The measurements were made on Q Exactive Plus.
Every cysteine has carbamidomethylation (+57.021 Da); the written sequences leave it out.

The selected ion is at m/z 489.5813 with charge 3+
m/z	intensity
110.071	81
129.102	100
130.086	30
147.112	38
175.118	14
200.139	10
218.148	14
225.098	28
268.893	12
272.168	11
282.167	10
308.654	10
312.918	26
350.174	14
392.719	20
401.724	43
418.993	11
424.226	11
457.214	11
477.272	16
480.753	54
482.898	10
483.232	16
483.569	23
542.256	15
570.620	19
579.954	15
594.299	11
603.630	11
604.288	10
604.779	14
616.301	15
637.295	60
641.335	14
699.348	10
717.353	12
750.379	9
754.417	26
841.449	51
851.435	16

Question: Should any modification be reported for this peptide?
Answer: None.

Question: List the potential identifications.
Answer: SRKEDTICSATAK (very high)

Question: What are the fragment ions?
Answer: 129.102: y1-H2O, 130.086: y1-NH3, 147.112: y1, 200.139: y2-H2O, 218.148: y2, 308.654: b5^2+, 350.174: b6-H2O^2+, 477.272: y5, 483.569: parent-H2O^3+, 616.301: b5, 637.295: y6, 699.348: b6-H2O, 717.353: b6, 750.379: y7, 851.435: y8

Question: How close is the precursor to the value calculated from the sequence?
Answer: Against the calculated m/z of 489.5804, the error is +1.8 ppm.

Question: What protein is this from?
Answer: Zinc finger protein 518B (Znf518b, B2RRE4), residues 848 to 860.

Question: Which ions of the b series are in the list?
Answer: b5 and b6.

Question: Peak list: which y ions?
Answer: y1, y2, y5, y6, y7 and y8.